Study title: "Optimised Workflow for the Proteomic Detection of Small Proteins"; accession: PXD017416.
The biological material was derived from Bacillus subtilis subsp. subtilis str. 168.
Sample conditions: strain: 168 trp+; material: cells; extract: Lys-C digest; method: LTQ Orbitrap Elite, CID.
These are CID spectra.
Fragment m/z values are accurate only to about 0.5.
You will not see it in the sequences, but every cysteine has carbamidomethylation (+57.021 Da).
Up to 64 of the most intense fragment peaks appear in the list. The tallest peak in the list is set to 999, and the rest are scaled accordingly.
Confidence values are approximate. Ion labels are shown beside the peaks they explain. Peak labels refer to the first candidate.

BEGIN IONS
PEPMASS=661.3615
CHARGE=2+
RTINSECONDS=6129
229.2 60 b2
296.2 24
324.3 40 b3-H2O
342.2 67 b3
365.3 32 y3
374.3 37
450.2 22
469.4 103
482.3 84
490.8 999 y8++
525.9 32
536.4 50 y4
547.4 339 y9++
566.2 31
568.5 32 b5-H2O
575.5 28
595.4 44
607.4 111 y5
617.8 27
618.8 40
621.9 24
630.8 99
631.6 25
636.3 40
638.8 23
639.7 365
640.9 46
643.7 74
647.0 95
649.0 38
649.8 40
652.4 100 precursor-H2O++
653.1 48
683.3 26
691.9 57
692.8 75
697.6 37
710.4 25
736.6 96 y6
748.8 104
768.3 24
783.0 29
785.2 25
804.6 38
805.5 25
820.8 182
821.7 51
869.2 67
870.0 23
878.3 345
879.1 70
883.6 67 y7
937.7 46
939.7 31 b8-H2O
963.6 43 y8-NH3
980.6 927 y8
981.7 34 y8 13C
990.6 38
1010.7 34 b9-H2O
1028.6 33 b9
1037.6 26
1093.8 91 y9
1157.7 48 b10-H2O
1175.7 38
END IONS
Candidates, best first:
#1 EVLPFEAK[Carbamyl]AFK (confidence 90%)
PTMs: carbamylation on K8; Elemental formula: C63H96N14O17; Theoretical neutral mass: 1320.7078 Da; Mass error: +0.5 ppm; Intensity explained: 54%; Backbone bonds with an ion: 8 of 10; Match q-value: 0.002; Protein: Alkyl hydroperoxide reductase C (ahpC, P80239); Location: 7-17; Protein's organism: Bacillus subtilis; Neutral mass: 1320.708 Da